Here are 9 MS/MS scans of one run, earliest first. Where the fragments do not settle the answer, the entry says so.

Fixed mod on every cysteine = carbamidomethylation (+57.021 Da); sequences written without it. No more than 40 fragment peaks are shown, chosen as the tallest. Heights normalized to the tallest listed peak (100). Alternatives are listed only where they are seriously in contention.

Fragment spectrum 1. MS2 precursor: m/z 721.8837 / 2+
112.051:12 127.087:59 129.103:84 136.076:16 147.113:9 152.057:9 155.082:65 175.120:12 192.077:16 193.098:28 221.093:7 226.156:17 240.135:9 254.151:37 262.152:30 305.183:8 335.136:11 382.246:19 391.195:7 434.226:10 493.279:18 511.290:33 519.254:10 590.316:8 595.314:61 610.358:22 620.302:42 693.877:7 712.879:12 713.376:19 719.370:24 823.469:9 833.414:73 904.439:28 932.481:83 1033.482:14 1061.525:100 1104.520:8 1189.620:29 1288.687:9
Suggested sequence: GPVKEVNVTQESR
Reliability: 0.99
Molecular formula: C60H103N19O22 | Calculated mass: 1441.7525 Da | Backbone bonds with an ion: 11 of 12 | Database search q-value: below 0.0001 | Observed mass: 1441.753 Da
Ion assignments: y9 (1061.53); y8 (932.48); y7 (833.41); b2 (155.08); y10++ (595.31); a2 (127.09); y5 (620.30); b3 (254.15); b5 (511.29); y2 (262.15); y10 (1189.62); y6 (719.37); b6 (610.36); precursor-NH3++ (713.38); b4 (382.25); b5-H2O (493.28); a3 (226.16); y1 (175.12); precursor-H2O++ (712.88); y4 (519.25); b8 (823.47); y11 (1288.69); y3 (391.20)

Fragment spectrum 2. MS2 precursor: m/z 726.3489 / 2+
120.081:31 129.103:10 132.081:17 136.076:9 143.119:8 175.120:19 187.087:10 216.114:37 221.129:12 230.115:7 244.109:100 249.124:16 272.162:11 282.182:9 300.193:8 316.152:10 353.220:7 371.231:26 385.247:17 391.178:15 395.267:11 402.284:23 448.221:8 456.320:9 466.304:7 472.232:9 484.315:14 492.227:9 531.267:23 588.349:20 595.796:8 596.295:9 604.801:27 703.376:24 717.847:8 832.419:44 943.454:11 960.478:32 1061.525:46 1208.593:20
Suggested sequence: GWFTQEDADKVR
Reliability: 0.99
Molecular formula: C64H94N18O21 | Calculated mass: 1450.6841 Da | Backbone bonds with an ion: 8 of 11 | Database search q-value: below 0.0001 | Observed mass: 1450.683 Da
Ion assignments: b2 (244.11); y9 (1061.53); y7 (832.42); a2 (216.11); y8 (960.48); imm. F (120.08); y10++ (604.80); y6 (703.38); y9++ (531.27); y3 (402.28); y10 (1208.59); y5 (588.35); y1 (175.12); int(FT) (249.12); b3 (391.18); int(FT-CO) (221.13); y8-NH3 (943.45); y8-NH3++ (472.23); b4 (492.23); y10-H2O++ isotope (596.30); y10-H2O++ (595.80); int(TQ) (230.12)

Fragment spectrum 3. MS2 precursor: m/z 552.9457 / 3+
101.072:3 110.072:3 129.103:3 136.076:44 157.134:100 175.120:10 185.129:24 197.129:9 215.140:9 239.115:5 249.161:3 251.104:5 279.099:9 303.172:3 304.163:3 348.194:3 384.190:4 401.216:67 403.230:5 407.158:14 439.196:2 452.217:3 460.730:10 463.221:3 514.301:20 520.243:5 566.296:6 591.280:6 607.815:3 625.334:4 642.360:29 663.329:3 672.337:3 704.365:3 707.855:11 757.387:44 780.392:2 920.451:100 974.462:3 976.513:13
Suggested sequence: ELAETHPVDVYVER
Reliability: 0.99
Molecular formula: C73H113N19O25 | Calculated mass: 1655.8155 Da | Backbone bonds with an ion: 9 of 13 | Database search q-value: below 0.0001 | Observed mass: 1655.815 Da
Ion assignments: imm. Y (136.08); y8 (976.51); y12++ (707.86); y1 (175.12); a2 (215.14); y4 (566.30); y3 (403.23); y11-H2O++ (663.33); y2 (304.16); imm. H (110.07); y11++ (672.34); y10++ (607.82); b9-H2O (974.46); y6 (780.39)
Further peaks fit a co-eluting peptide: AIYDQIPER, 2+, precursor 552.79. Ions: b2 (185.13); b3 (348.19); y3 (401.22); b4 (463.22); y4 (514.30); b5 (591.28); y5 (642.36); b6 (704.37); y6 (757.39); y7 (920.45)

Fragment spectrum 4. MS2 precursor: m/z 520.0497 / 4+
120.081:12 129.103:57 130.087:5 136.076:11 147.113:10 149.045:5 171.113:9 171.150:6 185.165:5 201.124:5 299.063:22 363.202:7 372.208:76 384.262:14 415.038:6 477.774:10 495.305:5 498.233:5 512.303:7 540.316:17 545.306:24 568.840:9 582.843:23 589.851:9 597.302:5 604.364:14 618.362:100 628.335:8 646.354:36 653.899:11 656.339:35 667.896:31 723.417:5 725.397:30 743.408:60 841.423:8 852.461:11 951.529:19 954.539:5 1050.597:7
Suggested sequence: GVKVEDLGRPIAVPTGNQVK
Reliability: 0.99
Molecular formula: C91H157N27O28 | Calculated mass: 2076.1691 Da | Backbone bonds with an ion: 9 of 19 | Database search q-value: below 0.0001 | Observed mass: 2076.170 Da
Ion assignments: b12++ (618.36); y7++ (372.21); y7 (743.41); a2 (129.10); y6 (646.35); b13++ (667.90); y7-H2O (725.40); y5 (545.31); b11++ (582.84); b4 (384.26); b9++ (477.77); y1 (147.11); int(LG) (171.11); b6 (628.34); y7-H2O++ (363.20); int(PTGNQV) (597.30); b9 (954.54); y1-NH3 (130.09); int(PTGNQ) (498.23)

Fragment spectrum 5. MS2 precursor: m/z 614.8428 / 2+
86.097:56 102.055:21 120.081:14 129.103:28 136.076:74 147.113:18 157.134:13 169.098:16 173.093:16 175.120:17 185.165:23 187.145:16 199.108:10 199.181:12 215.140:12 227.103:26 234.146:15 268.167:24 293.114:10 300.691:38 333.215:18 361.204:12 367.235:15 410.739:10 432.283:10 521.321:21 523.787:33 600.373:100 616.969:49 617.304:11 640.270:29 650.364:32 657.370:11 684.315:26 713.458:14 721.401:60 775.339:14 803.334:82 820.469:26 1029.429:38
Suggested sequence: LAQEAELDLVK
Reliability: 0.60
Observed mass: 1227.671 Da
Ion assignments: imm. L/I (86.10); y1-H2O (129.10); imm. E (102.06); y1 (147.11); a2 (157.13)

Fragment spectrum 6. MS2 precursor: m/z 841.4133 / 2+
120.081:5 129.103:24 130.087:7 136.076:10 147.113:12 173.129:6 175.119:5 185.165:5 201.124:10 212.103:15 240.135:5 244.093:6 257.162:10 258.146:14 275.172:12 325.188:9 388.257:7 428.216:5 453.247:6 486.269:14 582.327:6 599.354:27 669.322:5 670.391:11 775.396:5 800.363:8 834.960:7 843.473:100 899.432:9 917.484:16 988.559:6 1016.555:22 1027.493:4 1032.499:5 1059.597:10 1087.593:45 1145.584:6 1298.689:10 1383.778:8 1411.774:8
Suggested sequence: VGGELNNVVMTGYSNK
Reliability: 0.90
Molecular formula: C71H116N20O25S | Calculated mass: 1680.8141 Da | Backbone bonds with an ion: 4 of 15 | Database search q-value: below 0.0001 | Observed mass: 1680.812 Da
Ion assignments: a2 (129.10); y1 (147.11); imm. Y (136.08); y8 (899.43); y7 (800.36); y1-NH3 (130.09); y6 (669.32)

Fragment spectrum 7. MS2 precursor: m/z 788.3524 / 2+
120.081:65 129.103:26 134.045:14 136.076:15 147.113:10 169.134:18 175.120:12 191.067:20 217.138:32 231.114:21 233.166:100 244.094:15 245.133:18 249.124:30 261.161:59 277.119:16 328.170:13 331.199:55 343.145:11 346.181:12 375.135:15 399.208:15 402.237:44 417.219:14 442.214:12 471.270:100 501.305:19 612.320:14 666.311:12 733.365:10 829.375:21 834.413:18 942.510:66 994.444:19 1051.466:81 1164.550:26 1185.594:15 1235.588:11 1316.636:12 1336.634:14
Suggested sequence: EFENNIYKFEAGD
Reliability: 0.90
Molecular formula: C71H98N16O25 | Calculated mass: 1574.6889 Da | Backbone bonds with an ion: 5 of 12 | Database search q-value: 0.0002 | Observed mass: 1574.690 Da
Ion assignments: imm. F (120.08); a2 (249.12); y7 (829.38); y2 (191.07); b2 (277.12); imm. Y (136.08); y3-H2O (244.09); y1 (134.05); y6 (666.31)

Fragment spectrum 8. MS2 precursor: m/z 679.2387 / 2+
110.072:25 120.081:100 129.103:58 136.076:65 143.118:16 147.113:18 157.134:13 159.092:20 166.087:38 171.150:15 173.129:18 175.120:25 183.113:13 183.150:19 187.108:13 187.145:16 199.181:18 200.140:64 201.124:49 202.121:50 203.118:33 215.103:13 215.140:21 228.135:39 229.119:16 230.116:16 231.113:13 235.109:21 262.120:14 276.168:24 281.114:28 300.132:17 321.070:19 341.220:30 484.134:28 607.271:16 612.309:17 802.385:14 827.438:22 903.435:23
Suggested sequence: CCYYDTDVDF
Reliability: 0.90
Molecular formula: C58H76N12O22S2 | Calculated mass: 1356.4639 Da | Backbone bonds with an ion: 4 of 9 | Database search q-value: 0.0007 | Observed mass: 1356.463 Da
Ion assignments: imm. F (120.08); imm. Y (136.08); y1 (166.09); y2 (281.11); b3 (484.13); b2 (321.07)

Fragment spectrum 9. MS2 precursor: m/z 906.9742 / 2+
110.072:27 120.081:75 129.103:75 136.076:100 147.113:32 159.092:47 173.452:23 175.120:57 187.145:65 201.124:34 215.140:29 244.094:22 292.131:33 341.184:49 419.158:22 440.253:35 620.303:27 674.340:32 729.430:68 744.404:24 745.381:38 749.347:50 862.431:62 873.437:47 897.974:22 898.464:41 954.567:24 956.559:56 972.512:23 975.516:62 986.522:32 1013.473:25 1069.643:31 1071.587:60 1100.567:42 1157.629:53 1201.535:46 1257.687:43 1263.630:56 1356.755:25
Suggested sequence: EAAFGMHLNIPATTAIR
Reliability: 0.90
Molecular formula: C80H129N23O23S | Calculated mass: 1811.9352 Da | Backbone bonds with an ion: 4 of 16 | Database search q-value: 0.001 | Observed mass: 1811.934 Da
Ion assignments: imm. F (120.08); y7 (729.43); y1 (175.12); y9 (956.56); precursor-NH3++ (898.46); y10 (1069.64); imm. H (110.07); precursor-H2O++ (897.97)

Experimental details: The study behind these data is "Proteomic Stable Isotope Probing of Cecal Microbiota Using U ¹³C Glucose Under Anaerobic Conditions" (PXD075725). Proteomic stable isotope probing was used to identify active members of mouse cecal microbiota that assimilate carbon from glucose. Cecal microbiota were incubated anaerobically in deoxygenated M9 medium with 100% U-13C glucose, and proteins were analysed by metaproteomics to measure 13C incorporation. Recorded for this sample: organism: mouse cecal microbiota; treatment: 100% U-13C glucose labelling; medium: deoxygenated M9 medium with 0.3 g/L sodium thioglycolate; setting: anaerobic incubation. Digestion: trypsin. The spectra come from Orbitrap Fusion Lumos, and fragmentation was by HCD.